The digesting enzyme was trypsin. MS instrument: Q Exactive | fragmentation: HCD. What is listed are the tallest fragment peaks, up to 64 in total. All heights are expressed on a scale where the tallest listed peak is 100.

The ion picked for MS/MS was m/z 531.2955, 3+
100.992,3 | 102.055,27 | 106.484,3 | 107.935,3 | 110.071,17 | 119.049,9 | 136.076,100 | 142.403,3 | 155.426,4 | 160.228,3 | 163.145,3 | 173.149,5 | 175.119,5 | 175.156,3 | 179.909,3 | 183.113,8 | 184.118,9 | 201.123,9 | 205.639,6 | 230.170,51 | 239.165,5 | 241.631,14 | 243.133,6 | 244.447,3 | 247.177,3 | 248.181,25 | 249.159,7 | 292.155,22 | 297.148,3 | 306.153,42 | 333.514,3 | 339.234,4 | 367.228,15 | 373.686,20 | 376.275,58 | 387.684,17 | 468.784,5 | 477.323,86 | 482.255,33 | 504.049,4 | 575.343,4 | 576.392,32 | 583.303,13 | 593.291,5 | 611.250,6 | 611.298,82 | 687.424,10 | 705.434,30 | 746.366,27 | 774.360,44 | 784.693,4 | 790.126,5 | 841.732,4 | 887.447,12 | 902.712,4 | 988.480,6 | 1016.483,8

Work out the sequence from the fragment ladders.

The precursor m/z of 531.2955 at charge 3+ translates to a neutral mass of 1590.865 Da.

y series, C-terminal end first, starting from the mass of water plus a proton (19.018):
y1 376.275: +357.257 = K(+229.16)
y2 477.323: +101.048 = T
y3 576.392: +99.069 = V
y4 705.434: +129.042 = E
From: last y ion; to: whole peptide (MH+); difference: 886.44 = an open gap

b series, N-terminal residue first, counted from a proton (1.007):
b1 367.228: +366.221 = H with the terminal +229.16
b2 482.255: +115.027 = D
b3 611.298: +129.043 = E
b4 774.360: +163.062 = Y
b5 887.447: +113.087 = L/I
b6 1016.483: +129.036 = E
Step from the final b ion to the whole peptide (MH+ - H2O): 557.38 = an open gap

With a calculated mass of 1590.866 Da, (tmt)-HDEYLEVTK(tmt) is the matched peptide. The masses do not tell L from I, so that choice is not read from the ladders.

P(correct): 99%
Assigned peaks:
| m/z | ion |
|---|---|
| 136.076 | immonium Y |
| 477.323 | y2 |
| 611.298 | b3 |
| 376.275 | y1 |
| 230.170 | tag ion |
| 774.360 | b4 |
| 306.153 | b3^2+ |
| 482.255 | b2 |
| 576.392 | y3 |
| 705.434 | y4 |
| 746.366 | a4 |
| 102.055 | immonium E |
| 110.071 | immonium H |
| 387.684 | b4^2+ |
| 367.228 | b1 |
| 241.631 | b2^2+ |
| 583.303 | a3 |
| 887.447 | b5 |
| 687.424 | y4-H2O |
| 184.118 | b1^2+ |
| 201.123 | int. VT |
| 183.113 | int. VT-H2O |
| 1016.483 | b6 |
| 243.133 | int. LE |
| 239.165 | y2^2+ |
| 593.291 | b3-H2O |
| 339.234 | a1 |
| 297.148 | b3-H2O^2+ |